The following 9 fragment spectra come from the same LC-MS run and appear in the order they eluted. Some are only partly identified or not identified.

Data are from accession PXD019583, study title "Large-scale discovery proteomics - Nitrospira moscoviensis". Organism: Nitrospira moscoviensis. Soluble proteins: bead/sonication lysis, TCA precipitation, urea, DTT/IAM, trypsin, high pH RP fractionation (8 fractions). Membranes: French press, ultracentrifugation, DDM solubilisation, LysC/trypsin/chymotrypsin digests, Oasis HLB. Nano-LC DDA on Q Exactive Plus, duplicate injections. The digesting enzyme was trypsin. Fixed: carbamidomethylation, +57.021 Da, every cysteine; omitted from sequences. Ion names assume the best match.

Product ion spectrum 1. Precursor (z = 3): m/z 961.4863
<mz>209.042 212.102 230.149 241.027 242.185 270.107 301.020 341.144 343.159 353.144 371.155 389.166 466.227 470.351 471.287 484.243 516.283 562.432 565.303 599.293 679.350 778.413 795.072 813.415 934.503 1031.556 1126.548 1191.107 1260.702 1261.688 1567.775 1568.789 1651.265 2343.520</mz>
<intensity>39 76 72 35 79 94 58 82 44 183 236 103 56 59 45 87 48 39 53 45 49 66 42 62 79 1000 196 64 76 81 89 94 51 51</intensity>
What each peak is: 1031.556 is y9; 371.155 is b4-H2O; 1126.548 is y20 2+; 389.166 is b4; 1568.789 is y13 iso1; 270.107 is b3-H2O; 1567.775 is y13; 484.243 is b5-H2O; 341.144 is int(PNE); 934.503 is y8; 242.185 is int(IK); 212.102 is int(PN); 1260.702 is y11; 230.149 is int(TK); 778.413 is y6; 565.303 is y4; 679.350 is y5; 516.283 is y9 2+; 599.293 is b12-H2O 2+
Hits: {"ESATIKPNESASVCFTKPGVVNYNLR selected as M+1": "fairly confident"}
Elemental formula: C125H201N35O41S
Source protein: EfeO-type cupredoxin-like domain-containing protein (NITMOv2_3898, A0A0K2GH47)
Residues: 95-120
Taxon: Nitrospira moscoviensis

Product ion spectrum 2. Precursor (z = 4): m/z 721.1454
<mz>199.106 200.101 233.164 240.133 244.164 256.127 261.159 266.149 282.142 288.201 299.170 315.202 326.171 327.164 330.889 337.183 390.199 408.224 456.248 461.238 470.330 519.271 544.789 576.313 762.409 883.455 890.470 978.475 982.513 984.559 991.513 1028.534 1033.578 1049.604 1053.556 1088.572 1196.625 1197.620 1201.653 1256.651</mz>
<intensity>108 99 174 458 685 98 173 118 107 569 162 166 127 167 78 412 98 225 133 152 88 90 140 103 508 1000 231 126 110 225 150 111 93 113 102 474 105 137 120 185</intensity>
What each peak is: 288.201 is y2; 762.409 is y6; 1088.572 is y10; 240.133 is int(PAA); 337.183 is int(PAPA); 890.470 is y8; 408.224 is y7-H2O 2+; 1256.651 is y12; 327.164 is int(APTG); 299.170 is b3; 991.513 is y9; 544.789 is y10 2+; 266.149 is int(PAP); 1049.604 is b11; 1028.534 is y21-NH3 2+; 282.142 is b3-NH3; 200.101 is b2; 256.127 is int(PTG)
Hits: {"QAVAAKPAAIQPAPAPAAPAPTGAPVYDLR selected as M+1": "fairly confident"}
Elemental formula: C131H210N36O37
Source protein: Putative Sulfite reductase, contains SirA-like domain (NITMOv2_0334, A0A0K2G838)
Residues: 733-762
Taxon: Nitrospira moscoviensis

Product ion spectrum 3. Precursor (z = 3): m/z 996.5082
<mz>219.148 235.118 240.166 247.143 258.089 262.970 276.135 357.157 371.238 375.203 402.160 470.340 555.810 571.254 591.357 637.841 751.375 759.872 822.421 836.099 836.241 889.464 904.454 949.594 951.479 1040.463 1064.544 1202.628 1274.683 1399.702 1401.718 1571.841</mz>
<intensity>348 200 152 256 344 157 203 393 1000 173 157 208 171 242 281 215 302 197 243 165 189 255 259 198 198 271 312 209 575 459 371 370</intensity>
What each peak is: 371.238 is y3; 1274.683 is y12; 357.157 is int(PCV); 1571.841 is y15; 219.148 is a2; 258.089 is int(PC); 1064.544 is y10; 751.375 is y7; 247.143 is b2; 822.421 is y8; 571.254 is int(PCVVD); 637.841 is y12 2+; 276.135 is int(FQ); 951.479 is y9; 375.203 is b3
Hits: {"VFQPCVVDKPEDPVTPIIEAHAGDPVR selected as M+2": "fairly confident"}
Elemental formula: C133H209N35O41S
Source protein: Plastocyanin-like domain-containing protein (NITMOv2_4529, A0A0K2GIY6)
Residues: 1466-1492
Taxon: Nitrospira moscoviensis

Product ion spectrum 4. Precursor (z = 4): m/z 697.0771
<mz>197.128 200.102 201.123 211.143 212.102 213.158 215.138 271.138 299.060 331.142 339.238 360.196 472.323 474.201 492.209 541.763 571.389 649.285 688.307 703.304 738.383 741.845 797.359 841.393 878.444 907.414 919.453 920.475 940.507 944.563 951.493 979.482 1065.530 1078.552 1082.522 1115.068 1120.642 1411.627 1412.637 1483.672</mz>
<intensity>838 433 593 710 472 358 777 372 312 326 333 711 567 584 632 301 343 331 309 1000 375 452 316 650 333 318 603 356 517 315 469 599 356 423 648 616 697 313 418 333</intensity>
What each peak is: 703.304 is b7; 841.393 is y15 2+; 1082.522 is y9; 492.209 is b5; 919.453 is y8; 474.201 is b5-H2O; 741.845 is y13 2+; 1412.637 is y12 iso1; 271.138 is int(NVG); 331.142 is int(MAQ); 797.359 is b23 3+; 1411.627 is y12; 541.763 is y9 2+
Hits: {"TM[Oxidation]GSVPNVGLMAQAAEEYGSHDKTFK selected as M+1": "fairly confident"}
Elemental formula: C119H186N32O41S2
Source protein: Isocitrate dehydrogenase [NADP] (idh, A0A0K2G8E9)
Residues: 404-429
Taxon: Nitrospira moscoviensis

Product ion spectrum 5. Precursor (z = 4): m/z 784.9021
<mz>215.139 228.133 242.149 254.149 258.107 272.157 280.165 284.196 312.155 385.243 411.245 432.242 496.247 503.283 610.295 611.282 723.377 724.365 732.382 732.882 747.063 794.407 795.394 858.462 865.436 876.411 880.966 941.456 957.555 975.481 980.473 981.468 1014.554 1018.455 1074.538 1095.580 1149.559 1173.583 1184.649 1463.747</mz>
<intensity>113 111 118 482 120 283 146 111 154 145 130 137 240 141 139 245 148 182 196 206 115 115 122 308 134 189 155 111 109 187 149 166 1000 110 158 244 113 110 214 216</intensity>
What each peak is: 1095.580 is y10; 1463.747 is y14; 732.882 is y14 2+ iso1; 732.382 is y14 2+; 880.966 is y17 2+; 723.377 is y14-H2O 2+; 432.242 is y7-NH3 2+; 411.245 is y3; 1149.559 is b10; 1018.455 is b9-H2O
Hits: {"QYRVEN[Deamidated]GSTIQVPSLPGDVGGTIQLDHVR": "tentative"}

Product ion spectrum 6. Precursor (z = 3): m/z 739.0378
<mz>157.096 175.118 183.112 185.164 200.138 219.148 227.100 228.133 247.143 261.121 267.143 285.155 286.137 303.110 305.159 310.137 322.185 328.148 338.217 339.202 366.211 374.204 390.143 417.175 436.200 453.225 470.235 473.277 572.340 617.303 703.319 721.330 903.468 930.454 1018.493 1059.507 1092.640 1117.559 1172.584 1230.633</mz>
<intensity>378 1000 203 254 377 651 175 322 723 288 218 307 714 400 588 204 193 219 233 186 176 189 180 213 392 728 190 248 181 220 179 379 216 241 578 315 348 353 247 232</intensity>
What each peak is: 1059.507 is y9; 1172.584 is y10; 930.454 is y8; 617.303 is y5; 470.235 is y4
Hits: {"VSCAALPETLLEAELFGHEK selected as M+1": "fairly confident"}
Elemental formula: C98H156N24O32S
Source protein: Sigma-54 dependent transcriptional regulator (NITMOv2_3630, A0A0K2GHD4)
Residues: 199-218
Taxon: Nitrospira moscoviensis

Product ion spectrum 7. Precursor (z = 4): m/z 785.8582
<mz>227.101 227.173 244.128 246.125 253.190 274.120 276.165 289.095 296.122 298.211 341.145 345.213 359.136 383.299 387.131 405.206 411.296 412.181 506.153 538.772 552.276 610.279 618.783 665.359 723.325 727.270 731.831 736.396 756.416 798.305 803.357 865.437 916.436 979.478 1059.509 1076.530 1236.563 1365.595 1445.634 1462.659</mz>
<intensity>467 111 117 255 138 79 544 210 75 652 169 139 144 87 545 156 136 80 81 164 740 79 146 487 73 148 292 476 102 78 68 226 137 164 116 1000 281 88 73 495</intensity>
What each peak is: 1076.530 is y9; 552.276 is y4; 298.211 is b3; 387.131 is int(PEC); 276.165 is y2; 1462.659 is y12; 665.359 is y5; 736.396 is y6; 227.101 is int(PE); 731.831 is y12 2+; 1236.563 is y10; 246.125 is int(CI-CO); 865.437 is y7; 289.095 is int(CGA); 341.145 is int(PNE); 979.478 is y8; 538.772 is y9 2+; 405.206 is y3; 727.270 is int(PECPNE); 618.783 is y10 2+; 916.436 is b8; 411.296 is b4; 1059.509 is y9-NH3; 227.173 is int(LL); 756.416 is b7; 1365.595 is y11; 383.299 is a4; 506.153 is int(TDEC); 412.181 is int(PNEA); 274.120 is int(CI); 1445.634 is y12-NH3; 723.325 is y12-NH3 2+
Hits: {"ALLITDECISCGACLPECPNEAIFETR selected as M+1": "confident"}
Elemental formula: C131H211N35O46S4
Source protein: Putative ferredoxin-like protein YfhL (yfhL, A0A0K2GJ12)
Residues: 2-28
Taxon: Nitrospira moscoviensis

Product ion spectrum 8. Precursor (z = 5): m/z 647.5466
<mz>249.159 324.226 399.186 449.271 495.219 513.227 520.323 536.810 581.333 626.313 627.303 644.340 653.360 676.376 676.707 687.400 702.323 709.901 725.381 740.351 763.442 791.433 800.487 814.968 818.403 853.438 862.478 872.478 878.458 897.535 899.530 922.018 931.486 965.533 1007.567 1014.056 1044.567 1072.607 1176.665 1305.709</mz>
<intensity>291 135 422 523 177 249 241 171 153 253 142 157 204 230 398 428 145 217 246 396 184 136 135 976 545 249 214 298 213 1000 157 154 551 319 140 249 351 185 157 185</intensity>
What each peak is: 814.968 is y14 2+; 399.186 is int(PSVD); 676.707 is y18 3+ iso1; 965.533 is y17 2+; 872.478 is y15 2+; 626.313 is b7-H2O; 513.227 is b6-H2O; 1014.056 is y18 2+; 725.381 is b8-H2O; 520.323 is y4; 676.376 is y18 3+; 709.901 is y12 2+; 878.458 is y7; 653.360 is y11 2+; 1305.709 is y11; 763.442 is y6; 1176.665 is y10; 922.018 is y16 2+; 324.226 is int(PLI)
Hits: {"ETAGTALVYIGEPSVDPLIEGLKDKDFVVR selected as M+2": "fairly confident"}
Elemental formula: C146H235N35O47
Source protein: HEAT repeat domain-containing protein (NITMOv2_4500, A0A0K2GJ22)
Residues: 175-204
Taxon: Nitrospira moscoviensis

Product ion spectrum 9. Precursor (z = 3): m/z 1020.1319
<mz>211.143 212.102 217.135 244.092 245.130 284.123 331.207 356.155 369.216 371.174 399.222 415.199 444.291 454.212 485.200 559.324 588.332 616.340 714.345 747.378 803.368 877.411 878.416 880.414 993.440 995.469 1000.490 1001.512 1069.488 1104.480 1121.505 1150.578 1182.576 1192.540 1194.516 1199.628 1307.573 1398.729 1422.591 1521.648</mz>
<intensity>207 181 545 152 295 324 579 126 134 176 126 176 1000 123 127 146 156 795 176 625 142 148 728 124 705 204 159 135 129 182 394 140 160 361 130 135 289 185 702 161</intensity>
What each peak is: 444.291 is y4; 616.340 is y6; 878.416 is y8; 993.440 is y9; 1422.591 is y13; 747.378 is y7; 331.207 is y3; 1121.505 is y10; 1192.540 is y11; 1307.573 is y12; 211.143 is int(PI); 1104.480 is y10-NH3; 714.345 is int(PICTIE); 371.174 is int(PIC); 1521.648 is y14; 244.092 is int(QD); 559.324 is y5; 399.222 is int(TSPI)
Hits: {"IM[Oxidation]TSPICTIEGSQTVDDAQDMMGDLGVR selected as M+2": "tentative", "IMTSP[Oxidation]ICTIEGSQTVDDAQDMMGDLGVR selected as M+2": "tentative"}
Positional isomers that this scan does not fully resolve.
Source protein: CBS domain-containing protein (NITMOv2_1735, A0A0K2GB32)
Residues: 73-100
Taxon: Nitrospira moscoviensis